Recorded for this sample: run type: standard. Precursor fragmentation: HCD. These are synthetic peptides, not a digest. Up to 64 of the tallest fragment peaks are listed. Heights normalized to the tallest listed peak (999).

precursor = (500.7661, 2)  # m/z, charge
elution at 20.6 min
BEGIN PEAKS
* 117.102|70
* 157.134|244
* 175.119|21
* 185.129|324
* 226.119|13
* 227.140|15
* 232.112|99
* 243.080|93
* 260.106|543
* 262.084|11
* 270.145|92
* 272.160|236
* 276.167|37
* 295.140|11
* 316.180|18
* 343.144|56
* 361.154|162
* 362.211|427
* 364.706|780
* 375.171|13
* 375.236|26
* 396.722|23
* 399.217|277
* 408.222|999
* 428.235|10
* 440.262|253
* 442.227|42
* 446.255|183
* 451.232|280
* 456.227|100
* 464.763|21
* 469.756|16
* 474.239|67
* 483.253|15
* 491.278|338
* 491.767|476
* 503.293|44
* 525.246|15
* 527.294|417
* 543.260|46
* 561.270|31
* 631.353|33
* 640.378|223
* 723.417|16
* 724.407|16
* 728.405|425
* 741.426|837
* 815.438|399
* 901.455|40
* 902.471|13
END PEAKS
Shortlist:
1) VC[Carbamidomethyl]TISPAPR (prob. 99%)
Modifications: carbamidomethylation on C2; Formula: C42H73N13O13S; Calculated monoisotopic mass: 999.5172 Da; Matched intensity: 41%; Bonds covered: 6 of 8; Order taken from the database: P6-P8
Marked peaks: 175.119 y1, 232.112 a2, 260.106 b2, 262.084 int C[Carbamidomethyl]T, 343.144 b3-H2O, 361.154 b3, 362.211 y7-H2O^2+, 375.171 int C[Carbamidomethyl]TI, 440.262 y4, 442.227 y8-H2O^2+, 451.232 y8^2+, 456.227 b4-H2O, 474.239 b4, 527.294 y5, 543.260 b5-H2O, 561.270 b5, 640.378 y6, 723.417 y7-H2O, 741.426 y7, 901.455 y8
Probably mixed in: ALSPQQVTR [z=2] - 185.129 b2, 272.160 b3, 276.167 y2, 375.236 y3, 503.293 y4, 631.353 y5, 728.405 y6, 815.438 y7